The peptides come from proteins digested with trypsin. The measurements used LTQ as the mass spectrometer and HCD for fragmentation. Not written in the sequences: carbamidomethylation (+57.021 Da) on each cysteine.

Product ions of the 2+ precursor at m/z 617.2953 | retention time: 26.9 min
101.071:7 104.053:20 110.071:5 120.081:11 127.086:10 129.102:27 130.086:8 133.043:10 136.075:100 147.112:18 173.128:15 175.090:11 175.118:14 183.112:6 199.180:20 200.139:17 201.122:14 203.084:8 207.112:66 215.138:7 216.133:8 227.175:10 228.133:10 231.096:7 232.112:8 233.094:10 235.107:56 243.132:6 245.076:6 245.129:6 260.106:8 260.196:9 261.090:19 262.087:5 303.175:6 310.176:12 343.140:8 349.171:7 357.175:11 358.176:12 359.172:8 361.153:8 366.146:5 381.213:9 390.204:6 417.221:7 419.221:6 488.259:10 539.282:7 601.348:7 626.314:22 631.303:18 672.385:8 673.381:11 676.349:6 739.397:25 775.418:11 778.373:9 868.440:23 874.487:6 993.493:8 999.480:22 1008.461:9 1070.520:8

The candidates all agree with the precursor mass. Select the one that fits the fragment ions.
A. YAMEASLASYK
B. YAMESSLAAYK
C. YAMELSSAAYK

YAMELSSAAYK, listed as C.

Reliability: very strong, 99%
Assigned peaks:
104.053: M immonium
129.102: y1-H2O
130.086: y1-NH3
136.075: Y immonium
147.112: y1
173.128: internal LS-CO
175.090: internal AM-CO
183.112: internal LS-H2O
201.122: internal LS
203.084: internal AM
207.112: a2
215.138: internal EL-CO
233.094: internal ME-CO
235.107: b2
243.132: internal EL
261.090: internal ME
310.176: y2
366.146: b3
381.213: y3
539.282: y5
626.314: y6
739.397: y7
868.440: y8
999.480: y9
1070.520: y10